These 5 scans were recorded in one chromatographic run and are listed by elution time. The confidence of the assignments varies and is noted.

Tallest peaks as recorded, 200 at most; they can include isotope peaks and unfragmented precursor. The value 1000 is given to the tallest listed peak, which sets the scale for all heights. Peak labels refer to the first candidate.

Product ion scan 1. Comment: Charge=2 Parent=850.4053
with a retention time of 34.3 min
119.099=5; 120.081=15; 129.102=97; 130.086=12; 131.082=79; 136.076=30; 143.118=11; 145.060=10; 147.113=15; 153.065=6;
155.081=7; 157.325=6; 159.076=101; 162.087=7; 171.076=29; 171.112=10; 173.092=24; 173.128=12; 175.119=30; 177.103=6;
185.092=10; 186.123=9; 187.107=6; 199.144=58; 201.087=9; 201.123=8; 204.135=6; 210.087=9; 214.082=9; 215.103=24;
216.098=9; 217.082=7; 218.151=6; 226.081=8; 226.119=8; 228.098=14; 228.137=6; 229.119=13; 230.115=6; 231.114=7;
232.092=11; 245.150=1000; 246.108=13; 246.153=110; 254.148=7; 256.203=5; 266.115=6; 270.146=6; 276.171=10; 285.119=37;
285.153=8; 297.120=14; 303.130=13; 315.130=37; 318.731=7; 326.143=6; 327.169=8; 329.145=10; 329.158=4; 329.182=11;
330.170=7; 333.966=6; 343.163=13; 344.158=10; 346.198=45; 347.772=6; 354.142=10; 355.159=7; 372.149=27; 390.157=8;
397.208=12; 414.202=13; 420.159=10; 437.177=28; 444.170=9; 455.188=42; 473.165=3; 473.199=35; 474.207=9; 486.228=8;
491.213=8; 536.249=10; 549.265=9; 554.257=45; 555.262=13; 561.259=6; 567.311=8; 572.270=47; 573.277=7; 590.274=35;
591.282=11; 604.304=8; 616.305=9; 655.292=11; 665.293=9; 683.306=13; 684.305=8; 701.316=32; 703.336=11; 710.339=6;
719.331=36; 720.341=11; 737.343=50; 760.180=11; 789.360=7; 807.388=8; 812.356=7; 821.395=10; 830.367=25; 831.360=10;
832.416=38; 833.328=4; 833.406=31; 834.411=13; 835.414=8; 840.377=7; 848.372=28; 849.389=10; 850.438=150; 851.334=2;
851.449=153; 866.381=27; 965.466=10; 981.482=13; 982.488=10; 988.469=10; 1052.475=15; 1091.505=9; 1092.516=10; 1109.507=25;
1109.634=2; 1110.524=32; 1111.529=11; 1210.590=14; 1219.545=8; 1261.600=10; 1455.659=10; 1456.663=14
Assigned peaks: immonium F 120.081, a2 131.082, int. SG 145.060, b2 159.076, int. TV-CO 173.128, int. TP[+15.9949]-CO 187.107, int. TV 201.123, int. SGS-H2O 214.082, int. TP[+15.9949] 215.103, int. ASG 216.098, int. DT 217.082, b3-H2O 228.098, int. VE 229.119, int. SGS 232.092, y2 245.150, b3 246.108, y2 M+1 246.153, int. FK 276.171, b4-H2O 285.119, b4 303.130, y3 346.198, b5-H2O 372.149, b5 390.157, b6-H2O 473.199, b6-H2O M+1 474.207, b6 491.213, b7-H2O 572.270, b7-H2O M+1 573.277, b7 590.274, b7 M+1 591.282, b8-H2O 701.316, b8 719.331, b8 M+1 720.341, b9-H2O 848.372, b9 866.381, y9 981.482, y9 M+1 982.488, b11-H2O 1091.505, y10-H2O 1092.516, b11 1109.507, y10 1110.524, y10 M+1 1111.529, b15 1455.659, b15 M+1 1456.663
Assignment: SASGSTVEFKDTGSTP[+15.9949]I
Match probability: 0.75
Could also be: another sequence or form, probability 0.25
Precursor neutral mass: 1698.796 Da

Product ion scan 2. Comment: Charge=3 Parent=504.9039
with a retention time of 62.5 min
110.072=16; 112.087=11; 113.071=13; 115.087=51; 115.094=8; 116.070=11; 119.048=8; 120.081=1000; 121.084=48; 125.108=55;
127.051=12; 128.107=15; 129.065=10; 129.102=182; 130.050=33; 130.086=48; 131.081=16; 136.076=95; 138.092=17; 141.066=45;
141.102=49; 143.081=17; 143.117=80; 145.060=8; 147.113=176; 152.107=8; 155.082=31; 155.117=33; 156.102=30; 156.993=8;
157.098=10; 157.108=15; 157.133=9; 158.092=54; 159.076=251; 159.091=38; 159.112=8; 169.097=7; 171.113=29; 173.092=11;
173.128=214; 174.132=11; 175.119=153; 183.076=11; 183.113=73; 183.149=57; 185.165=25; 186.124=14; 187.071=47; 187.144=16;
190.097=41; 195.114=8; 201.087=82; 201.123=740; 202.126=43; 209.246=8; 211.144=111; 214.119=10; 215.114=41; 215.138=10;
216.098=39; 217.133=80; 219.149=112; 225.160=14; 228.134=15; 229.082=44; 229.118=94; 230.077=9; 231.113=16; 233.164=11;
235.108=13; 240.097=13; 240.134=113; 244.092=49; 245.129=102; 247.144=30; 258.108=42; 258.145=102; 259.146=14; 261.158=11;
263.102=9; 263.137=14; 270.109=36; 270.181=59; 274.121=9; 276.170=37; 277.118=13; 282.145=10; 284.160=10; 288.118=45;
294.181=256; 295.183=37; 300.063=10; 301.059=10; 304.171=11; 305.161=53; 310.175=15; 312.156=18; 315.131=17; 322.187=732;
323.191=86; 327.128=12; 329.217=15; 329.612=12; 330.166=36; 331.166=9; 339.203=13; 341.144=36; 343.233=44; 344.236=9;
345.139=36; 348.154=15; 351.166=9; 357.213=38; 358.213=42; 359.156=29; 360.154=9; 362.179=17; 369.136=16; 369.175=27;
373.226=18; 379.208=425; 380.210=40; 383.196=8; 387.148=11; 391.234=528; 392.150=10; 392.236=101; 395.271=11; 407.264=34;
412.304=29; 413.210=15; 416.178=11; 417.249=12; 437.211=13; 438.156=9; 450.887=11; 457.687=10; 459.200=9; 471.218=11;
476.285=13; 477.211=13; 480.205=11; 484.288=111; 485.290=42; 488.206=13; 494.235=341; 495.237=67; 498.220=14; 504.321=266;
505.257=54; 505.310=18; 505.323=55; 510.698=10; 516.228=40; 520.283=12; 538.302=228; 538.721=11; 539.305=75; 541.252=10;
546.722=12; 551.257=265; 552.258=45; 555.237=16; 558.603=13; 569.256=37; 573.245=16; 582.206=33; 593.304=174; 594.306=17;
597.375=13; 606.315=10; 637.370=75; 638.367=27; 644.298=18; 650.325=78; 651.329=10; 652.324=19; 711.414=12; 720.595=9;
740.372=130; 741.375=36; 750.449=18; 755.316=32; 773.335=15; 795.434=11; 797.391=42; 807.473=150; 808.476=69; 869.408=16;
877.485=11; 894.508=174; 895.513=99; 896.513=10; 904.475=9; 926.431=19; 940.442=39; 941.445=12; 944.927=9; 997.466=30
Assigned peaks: immonium R-NH3 112.087, immonium F 120.081, immonium F M+1 121.084, y1-H2O 157.108, y1-NH3 158.092, y1 175.119, a2 201.123, a2 M+1 202.126, b2 229.118, int. GEA-H2O 240.097, int. GEA 258.108, int. TGE-H2O 270.109, int. TGE 288.118, y2-NH3 305.161, b3-H2O 312.156, y2 322.187, y2 M+1 323.191, b3 330.166, b3 M+1 331.166, int. TGEA 359.156, y6-NH3(2+) 362.179, b4-H2O 369.175, int. EAE[+57.0215] 387.148, y3 437.211, y4-NH3 477.211, y4 494.235, y4 M+1 495.237, b5-H2O 498.220, b5 516.228, b6-H2O 569.256, y5 593.304, y5 M+1 594.306, y6 740.372, y6 M+1 741.375, b7-H2O 755.316, b7 773.335, y7 926.431, y8 997.466
Assignment: DLTGEAE[+57.0215]FVGDFR
Match probability: 0.45
Could also be: DLTGEAEFVGD[+57.0215]FR, probability 0.15; DLTGE[+57.0215]AEFVGDFR, probability 0.10; another sequence or form, probability 0.30
Precursor neutral mass: 1511.690 Da

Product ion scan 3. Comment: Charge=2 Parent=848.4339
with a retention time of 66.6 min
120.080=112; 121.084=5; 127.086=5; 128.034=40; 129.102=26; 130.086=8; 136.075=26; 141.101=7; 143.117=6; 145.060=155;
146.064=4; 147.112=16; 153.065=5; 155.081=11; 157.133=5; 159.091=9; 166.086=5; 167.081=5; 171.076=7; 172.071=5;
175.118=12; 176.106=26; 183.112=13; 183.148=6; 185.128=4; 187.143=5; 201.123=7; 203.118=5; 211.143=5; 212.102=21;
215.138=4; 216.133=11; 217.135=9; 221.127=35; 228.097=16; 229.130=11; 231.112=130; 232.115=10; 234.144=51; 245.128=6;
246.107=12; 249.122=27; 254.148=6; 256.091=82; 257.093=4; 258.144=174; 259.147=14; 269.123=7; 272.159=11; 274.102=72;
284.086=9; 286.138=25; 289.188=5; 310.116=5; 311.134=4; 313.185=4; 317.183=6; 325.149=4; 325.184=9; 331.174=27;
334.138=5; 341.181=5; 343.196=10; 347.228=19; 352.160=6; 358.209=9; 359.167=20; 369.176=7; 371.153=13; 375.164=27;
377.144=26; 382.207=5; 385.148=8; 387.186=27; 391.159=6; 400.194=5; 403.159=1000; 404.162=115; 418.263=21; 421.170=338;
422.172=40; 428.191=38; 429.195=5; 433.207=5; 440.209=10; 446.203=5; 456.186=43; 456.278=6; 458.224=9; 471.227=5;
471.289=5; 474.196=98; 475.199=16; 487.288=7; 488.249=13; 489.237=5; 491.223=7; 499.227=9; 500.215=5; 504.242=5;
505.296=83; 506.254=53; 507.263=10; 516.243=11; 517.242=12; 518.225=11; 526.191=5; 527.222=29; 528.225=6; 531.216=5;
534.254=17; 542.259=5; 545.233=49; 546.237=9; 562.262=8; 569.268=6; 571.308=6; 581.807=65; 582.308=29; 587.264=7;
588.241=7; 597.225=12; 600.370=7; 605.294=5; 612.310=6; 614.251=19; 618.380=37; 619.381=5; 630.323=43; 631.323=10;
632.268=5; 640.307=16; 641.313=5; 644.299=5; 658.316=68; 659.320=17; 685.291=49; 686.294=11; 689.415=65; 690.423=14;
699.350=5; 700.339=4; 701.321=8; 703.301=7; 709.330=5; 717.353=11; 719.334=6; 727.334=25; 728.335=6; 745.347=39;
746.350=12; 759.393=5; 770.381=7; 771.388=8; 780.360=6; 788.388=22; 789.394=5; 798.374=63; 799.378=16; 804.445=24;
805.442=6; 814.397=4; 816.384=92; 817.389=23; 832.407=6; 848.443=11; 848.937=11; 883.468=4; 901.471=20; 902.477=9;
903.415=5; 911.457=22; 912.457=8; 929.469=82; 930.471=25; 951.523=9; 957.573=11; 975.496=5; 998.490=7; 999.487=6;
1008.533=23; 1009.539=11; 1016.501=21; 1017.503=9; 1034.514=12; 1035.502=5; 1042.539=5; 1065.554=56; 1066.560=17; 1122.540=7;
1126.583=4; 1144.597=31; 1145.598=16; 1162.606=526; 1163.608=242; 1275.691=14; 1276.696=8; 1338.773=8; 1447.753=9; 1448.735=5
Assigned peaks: immonium F 120.080, immonium F M+1 121.084, int. PG-CO 127.086, y1-H2O 129.102, y1-NH3 130.086, y1 147.112, int. PG 155.081, int. AL-CO 157.133, int. LS-H2O 183.112, int. IP-CO 183.148, int. AL 185.128, int. LS 201.123, int. IP 211.143, int. PGG 212.102, y2-H2O 216.133, a2 221.127, b2-H2O 231.112, b2-H2O M+1 232.115, y2 234.144, int. TD[+57.0215]-CO 246.107, b2 249.122, int. ALS-H2O 254.148, int. TD[+57.0215]-H2O 256.091, int. TD[+57.0215]-H2O M+1 257.093, int. D[+57.0215]I-CO 258.144, int. D[+57.0215]I-CO M+1 259.147, int. ALS 272.159, int. TD[+57.0215] 274.102, int. D[+57.0215]I 286.138, int. IPGG 325.184, int. FDA 334.138, int. ALSA 343.196, y3 347.228, int. PGGF 359.167, int. TD[+57.0215]I-H2O 369.176, int. GGFD 377.144, int. TD[+57.0215]I 387.186, int. GFDA 391.159, b3-H2O 403.159, b3-H2O M+1 404.162, y4 418.263, b3 421.170, b3 M+1 422.172, int. D[+57.0215]IPG 440.209, int. PGGFD 474.196, int. PGGFD M+1 475.199, y5-H2O 487.288, y5 505.296, b4-H2O 516.243, b4 534.254, int. PGGFDA 545.233, int. PGGFDA M+1 546.237, y12(2+) 581.807, y12(2+) M+1 582.308, y6-H2O 600.370, y6 618.380, y6 M+1 619.381, y7 689.415, y7 M+1 690.423, a7 717.353, b7-H2O 727.334, b7-H2O M+1 728.335, b7 745.347, b7 M+1 746.350, y8 804.445, y8 M+1 805.442, y10 1008.533, y10 M+1 1009.539, y11 1065.554, y11 M+1 1066.560, y12-H2O 1144.597, y12-H2O M+1 1145.598, y12 1162.606, y12 M+1 1163.608, y13 1275.691, y13 M+1 1276.696
Assignment: FTD[+57.0215]IPGGFDALSAISK
Match probability: 0.90
PTMs: carbamidomethylation on D3 | Precursor mass error: +1.0 ppm | Cleavages seen: 14 of 15 | Protein's organism: Phaeodactylum tricornutum | Precursor neutral mass: 1694.853 Da

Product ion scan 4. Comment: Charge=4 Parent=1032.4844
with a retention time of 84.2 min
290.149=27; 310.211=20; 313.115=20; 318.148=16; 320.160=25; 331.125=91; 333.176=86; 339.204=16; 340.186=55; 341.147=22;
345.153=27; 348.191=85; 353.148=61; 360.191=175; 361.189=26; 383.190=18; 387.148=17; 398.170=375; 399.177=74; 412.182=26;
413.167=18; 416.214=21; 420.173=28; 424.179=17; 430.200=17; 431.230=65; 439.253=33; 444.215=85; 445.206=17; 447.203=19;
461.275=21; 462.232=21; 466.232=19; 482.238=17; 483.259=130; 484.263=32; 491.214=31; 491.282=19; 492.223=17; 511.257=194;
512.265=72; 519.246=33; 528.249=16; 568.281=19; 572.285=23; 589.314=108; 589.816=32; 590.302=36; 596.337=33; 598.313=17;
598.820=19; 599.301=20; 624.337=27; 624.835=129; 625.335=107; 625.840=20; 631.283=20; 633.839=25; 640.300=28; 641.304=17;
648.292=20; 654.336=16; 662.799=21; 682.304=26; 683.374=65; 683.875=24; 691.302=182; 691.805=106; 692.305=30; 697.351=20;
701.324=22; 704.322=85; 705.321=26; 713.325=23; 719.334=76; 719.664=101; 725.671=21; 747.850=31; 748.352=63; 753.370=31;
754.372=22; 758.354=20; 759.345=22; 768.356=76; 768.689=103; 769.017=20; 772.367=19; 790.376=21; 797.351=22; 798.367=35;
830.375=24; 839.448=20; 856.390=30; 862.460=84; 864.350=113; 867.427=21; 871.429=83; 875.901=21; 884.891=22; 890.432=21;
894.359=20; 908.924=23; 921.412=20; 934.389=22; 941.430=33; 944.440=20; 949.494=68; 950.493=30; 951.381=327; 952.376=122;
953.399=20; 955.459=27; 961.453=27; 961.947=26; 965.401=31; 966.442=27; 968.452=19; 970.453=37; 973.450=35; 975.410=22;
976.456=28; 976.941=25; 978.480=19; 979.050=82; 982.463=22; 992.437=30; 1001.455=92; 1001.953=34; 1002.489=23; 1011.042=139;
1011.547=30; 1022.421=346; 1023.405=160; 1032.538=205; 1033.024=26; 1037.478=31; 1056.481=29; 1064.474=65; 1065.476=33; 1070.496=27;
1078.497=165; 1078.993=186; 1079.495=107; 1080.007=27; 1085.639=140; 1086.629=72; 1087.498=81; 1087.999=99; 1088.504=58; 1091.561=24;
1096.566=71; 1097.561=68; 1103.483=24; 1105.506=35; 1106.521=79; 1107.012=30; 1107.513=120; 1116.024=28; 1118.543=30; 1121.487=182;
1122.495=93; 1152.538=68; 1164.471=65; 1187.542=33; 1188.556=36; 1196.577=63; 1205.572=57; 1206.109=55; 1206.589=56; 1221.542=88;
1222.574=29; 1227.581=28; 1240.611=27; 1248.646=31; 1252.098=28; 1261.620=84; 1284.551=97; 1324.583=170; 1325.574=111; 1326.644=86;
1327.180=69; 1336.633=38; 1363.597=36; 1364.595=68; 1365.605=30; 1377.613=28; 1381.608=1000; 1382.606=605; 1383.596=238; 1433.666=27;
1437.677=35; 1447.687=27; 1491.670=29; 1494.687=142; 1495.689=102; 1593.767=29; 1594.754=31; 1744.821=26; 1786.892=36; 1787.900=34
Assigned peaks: int. FAA 290.149, int. VLP 310.211, int. ATF 320.160, y3 333.176, int. AYI 348.191, int. PYV 360.191, int. FAAA 361.189, int. EAEG 387.148, b3 398.170, b3 M+1 399.177, int. PYVA 431.230, int. AYII 461.275, a4 483.259, a4 M+1 484.263, b4 511.257, b4 M+1 512.265, b5 624.337, y12-H2O(2+) 682.304, y12(2+) 691.302, y12(2+) M+1 691.805, y12(2+) M+2 692.305, y6 704.322, y6 M+1 705.321, y13(2+) 747.850, y7 864.350, b7 867.427, y8 951.381, y8 M+1 952.376, b18(2+) 1001.455, b18(2+) M+1 1001.953, y9 1022.421, b20-H2O(2+) 1078.497, b20-H2O(2+) M+1 1078.993, b20-H2O(2+) M+2 1079.495, b20(2+) 1087.498, b20(2+) M+1 1087.999, b20(2+) M+2 1088.504, y10-H2O 1103.483, y10 1121.487, y10 M+1 1122.495, b22-H2O(2+) 1187.542, y11 1284.551, y12-H2O 1363.597, y12 1381.608, y12 M+1 1382.606, y13 1494.687, y13 M+1 1495.689, y14 1593.767
Assignment: YAYIIENDGFTEKAEAEGATFAAAVLPYVASC[+57.0215]NAE[+57.0215]DAK
Match probability: 0.35
Could also be: another sequence or form, probability 0.65
Precursor neutral mass: 4125.908 Da

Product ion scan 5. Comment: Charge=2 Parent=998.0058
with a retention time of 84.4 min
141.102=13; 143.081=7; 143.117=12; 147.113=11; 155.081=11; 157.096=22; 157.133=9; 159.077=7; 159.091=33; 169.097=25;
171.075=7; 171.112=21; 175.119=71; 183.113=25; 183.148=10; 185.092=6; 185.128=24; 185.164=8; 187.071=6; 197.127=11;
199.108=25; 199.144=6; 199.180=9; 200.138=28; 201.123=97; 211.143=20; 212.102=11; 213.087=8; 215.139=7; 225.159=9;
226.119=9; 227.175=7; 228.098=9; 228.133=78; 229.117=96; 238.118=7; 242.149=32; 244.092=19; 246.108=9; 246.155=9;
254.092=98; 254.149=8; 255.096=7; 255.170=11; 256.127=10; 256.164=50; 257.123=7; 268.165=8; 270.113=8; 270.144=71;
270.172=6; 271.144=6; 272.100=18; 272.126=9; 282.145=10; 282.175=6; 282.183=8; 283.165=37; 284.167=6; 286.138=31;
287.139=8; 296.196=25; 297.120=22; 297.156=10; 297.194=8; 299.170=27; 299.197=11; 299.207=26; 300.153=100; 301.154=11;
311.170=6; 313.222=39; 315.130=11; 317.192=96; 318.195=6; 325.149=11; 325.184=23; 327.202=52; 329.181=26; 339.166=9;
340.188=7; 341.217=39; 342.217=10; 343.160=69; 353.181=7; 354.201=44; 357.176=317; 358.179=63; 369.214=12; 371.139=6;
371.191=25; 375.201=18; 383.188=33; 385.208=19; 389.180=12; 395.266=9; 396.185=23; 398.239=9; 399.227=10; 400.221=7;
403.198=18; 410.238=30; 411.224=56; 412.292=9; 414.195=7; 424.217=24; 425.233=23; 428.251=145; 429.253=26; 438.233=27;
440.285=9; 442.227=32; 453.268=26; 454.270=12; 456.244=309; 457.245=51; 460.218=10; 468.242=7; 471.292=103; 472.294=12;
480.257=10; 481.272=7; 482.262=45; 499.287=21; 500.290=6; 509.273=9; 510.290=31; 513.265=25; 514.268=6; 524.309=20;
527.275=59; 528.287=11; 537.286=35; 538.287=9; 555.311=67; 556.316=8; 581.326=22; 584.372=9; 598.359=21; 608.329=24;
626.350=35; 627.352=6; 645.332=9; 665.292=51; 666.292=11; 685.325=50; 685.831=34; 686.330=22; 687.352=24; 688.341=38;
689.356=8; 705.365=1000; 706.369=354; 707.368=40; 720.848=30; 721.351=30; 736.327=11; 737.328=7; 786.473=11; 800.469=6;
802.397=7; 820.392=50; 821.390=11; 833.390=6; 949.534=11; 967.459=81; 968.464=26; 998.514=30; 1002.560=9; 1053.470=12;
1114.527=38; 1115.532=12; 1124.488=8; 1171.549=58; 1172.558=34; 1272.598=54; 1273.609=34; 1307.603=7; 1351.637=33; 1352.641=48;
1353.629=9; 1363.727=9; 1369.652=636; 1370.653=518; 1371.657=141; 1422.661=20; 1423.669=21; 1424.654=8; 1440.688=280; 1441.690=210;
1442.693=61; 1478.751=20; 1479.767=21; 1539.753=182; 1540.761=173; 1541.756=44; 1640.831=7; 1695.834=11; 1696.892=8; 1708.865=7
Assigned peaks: int. AP-CO 141.102, int. AA 143.081, int. VA-CO 143.117, int. GV 157.096, int. LA-CO 157.133, int. TG 159.077, int. AP 169.097, int. VA 171.112, y1 175.119, int. P[+15.9949]A 185.092, int. LA 185.128, int. PT 199.108, int. VV 199.144, a2 201.123, int. AGV 228.133, b2 229.117, int. PTG-H2O 238.118, int. LAG 242.149, y2 246.155, int. PTG 256.127, int. GVV 256.164, int. VAP 268.165, int. APT 270.144, int. APT M+1 271.144, b3-H2O 282.145, b3 300.153, b3 M+1 301.154, y3 317.192, y3 M+1 318.195, int. AGVV 327.202, a4 329.181, b4-H2O 339.166, int. LAGV 341.217, int. LAGV M+1 342.217, b4 357.176, b4 M+1 358.179, int. VAPT 369.214, int. P[+15.9949]AGF 389.180, int. PTGF 403.198, a5 428.251, a5 M+1 429.253, b5-H2O 438.233, b5 456.244, b5 M+1 457.245, int. P[+15.9949]AGFA 460.218, b6 555.311, b6 M+1 556.316, b7 626.350, b7 M+1 627.352, int. PTGFFD 665.292, int. PTGFFD M+1 666.292, y13(2+) 685.325, y13(2+) M+1 685.831, y13(2+) M+2 686.330, y7-NH3 688.341, y7 705.365, y7 M+1 706.369, y7 M+2 707.368, y14(2+) 720.848, y14(2+) M+1 721.351, y8 820.392, y8 M+1 821.390, y9 967.459, y9 M+1 968.464, y10 1114.527, y10 M+1 1115.532, y11 1171.549, y11 M+1 1172.558, y12 1272.598, y12 M+1 1273.609, y13-H2O 1351.637, y13-H2O M+1 1352.641, y13 1369.652, y13 M+1 1370.653, y13 M+2 1371.657, y14-NH3 1423.669, y14 1440.688, y14 M+1 1441.690, y14 M+2 1442.693, y15 1539.753, y15 M+1 1540.761, y15 M+2 1541.756, y17 1695.834
Assignment: DLAGVVAPTGFFDP[+15.9949]AGFAAR
Match probability: 0.65
Could also be: another sequence or form, probability 0.35
Precursor neutral mass: 1993.997 Da

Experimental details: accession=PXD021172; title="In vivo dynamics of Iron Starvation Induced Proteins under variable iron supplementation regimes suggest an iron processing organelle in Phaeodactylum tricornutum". Sample from Phaeodactylum tricornutum. Conditions of this sample: material: cells. Protein digestion was performed with trypsin. The peptides were measured on Q Exactive Plus.